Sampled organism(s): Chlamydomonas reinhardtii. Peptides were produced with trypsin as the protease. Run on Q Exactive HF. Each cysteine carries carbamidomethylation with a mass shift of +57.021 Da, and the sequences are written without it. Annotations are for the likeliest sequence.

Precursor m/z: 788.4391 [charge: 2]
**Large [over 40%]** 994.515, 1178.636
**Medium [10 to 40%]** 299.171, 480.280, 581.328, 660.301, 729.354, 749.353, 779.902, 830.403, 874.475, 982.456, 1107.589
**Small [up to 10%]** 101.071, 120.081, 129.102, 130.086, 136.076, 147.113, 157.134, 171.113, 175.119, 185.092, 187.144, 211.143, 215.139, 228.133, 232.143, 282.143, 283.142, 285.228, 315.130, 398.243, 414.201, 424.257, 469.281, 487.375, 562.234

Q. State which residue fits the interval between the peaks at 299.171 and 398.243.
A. That is a gap of 99.072, so it matches valine (V) (residue mass 99.068).

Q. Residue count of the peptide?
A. Its length is 16 residues.

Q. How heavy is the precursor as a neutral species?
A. First m/z − 1.00728, then × 2: 1574.864 Da.

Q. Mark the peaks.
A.
- imm(Q), 101.071
- y1-H2O, 129.102
- y1-NH3, 130.086
- imm(Y), 136.076
- y1, 147.113
- b2, 171.113
- internal QV, 228.133
- b3-NH3, 282.143
- b3, 299.171
- internal N(deam)GAA, 315.130
- b4, 398.243
- b5, 469.281
- y4, 480.280
- y5, 581.328
- y10, 994.515
- y11, 1107.589
- y12, 1178.636

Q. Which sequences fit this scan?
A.
* VAQVALN(deam)GAAVTYAVK | probable

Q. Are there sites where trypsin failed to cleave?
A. None were missed.

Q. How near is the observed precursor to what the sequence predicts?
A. The error is -2.0 ppm, given a calculated m/z of 788.4407.

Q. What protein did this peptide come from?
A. Pherophorin domain-containing protein (CHLRE_11g468359v5, A0A2K3D849), residues 613 to 628 (not unique: other genes encoding it, 1).